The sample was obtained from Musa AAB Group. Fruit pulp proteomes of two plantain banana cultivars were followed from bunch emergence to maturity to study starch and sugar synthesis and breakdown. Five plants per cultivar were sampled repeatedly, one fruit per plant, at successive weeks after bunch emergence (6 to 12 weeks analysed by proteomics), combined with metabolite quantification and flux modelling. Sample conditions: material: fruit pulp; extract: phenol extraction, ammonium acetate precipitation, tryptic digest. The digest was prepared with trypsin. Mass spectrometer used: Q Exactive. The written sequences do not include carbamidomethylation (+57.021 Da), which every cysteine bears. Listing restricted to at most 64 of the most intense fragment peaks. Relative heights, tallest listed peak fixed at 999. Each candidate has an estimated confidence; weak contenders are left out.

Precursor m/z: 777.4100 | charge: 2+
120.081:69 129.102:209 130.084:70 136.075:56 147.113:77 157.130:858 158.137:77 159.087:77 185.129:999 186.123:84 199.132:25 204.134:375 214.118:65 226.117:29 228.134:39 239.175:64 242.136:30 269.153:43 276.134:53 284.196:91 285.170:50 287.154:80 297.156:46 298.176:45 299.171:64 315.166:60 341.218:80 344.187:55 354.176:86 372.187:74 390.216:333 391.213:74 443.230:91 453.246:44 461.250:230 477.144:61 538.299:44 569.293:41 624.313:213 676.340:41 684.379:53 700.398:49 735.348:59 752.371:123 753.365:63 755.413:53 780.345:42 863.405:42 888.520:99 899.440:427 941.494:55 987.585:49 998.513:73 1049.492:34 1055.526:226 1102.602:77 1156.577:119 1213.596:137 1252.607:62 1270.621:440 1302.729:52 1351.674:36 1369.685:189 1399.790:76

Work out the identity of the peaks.
imm F	120.081
y1-H2O	129.102
y1-NH3	130.084
imm Y	136.075
y1	147.113
b2	185.129
y2-H2O	186.123
y2	204.134
int. VGG	214.118
int. FQ	276.134
b3	284.196
int. VGGT	315.166
b4	341.218
y3	390.216
y4	461.250
b7-H2O	538.299
y5	624.313
y13-H2O++	676.340
y6-NH3	735.348
y6	752.371
y7	899.440
y8	998.513
y9	1055.526
y10	1156.577
y11	1213.596
y12-H2O	1252.607
y12	1270.621
y13-H2O	1351.674
y13	1369.685

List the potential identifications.
  AIVGGTGVFQYAWGK (prob. 99%)